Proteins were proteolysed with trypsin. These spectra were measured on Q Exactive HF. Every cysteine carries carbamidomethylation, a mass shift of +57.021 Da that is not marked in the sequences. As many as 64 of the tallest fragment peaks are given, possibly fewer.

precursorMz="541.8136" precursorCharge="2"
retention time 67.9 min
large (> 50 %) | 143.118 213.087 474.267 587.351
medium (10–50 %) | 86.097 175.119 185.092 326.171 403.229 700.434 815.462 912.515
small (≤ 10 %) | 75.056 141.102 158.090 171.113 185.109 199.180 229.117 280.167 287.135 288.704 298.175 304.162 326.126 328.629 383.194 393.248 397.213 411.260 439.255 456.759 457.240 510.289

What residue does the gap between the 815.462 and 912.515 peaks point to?
The spacing comes out at 97.053. That corresponds to proline (P), residue mass 97.053.

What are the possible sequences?
GIPDIIAVER
Probability: 99%

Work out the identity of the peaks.
m/z 213.087: int(PD)
m/z 143.118: a_2
m/z 587.351: y_5
m/z 474.267: y_4
m/z 700.434: y_6
m/z 815.462: y_7
m/z 326.171: int(IPD)
m/z 912.515: y_8
m/z 185.092: int(PD-CO)
m/z 86.097: immonium L/I
m/z 175.119: y_1
m/z 403.229: y_3
m/z 171.113: b_2
m/z 439.255: int(IPDI)
m/z 304.162: y_2
m/z 287.135: y_2-NH3
m/z 510.289: int(PDIIA)
m/z 456.759: y_8++
m/z 229.117: int(DI)
m/z 457.240: y_4-NH3
m/z 383.194: b_4
m/z 158.090: y_1-NH3

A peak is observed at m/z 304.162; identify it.
m/z 304.162 is y_2: the last 2 residues (ER), charge 1+.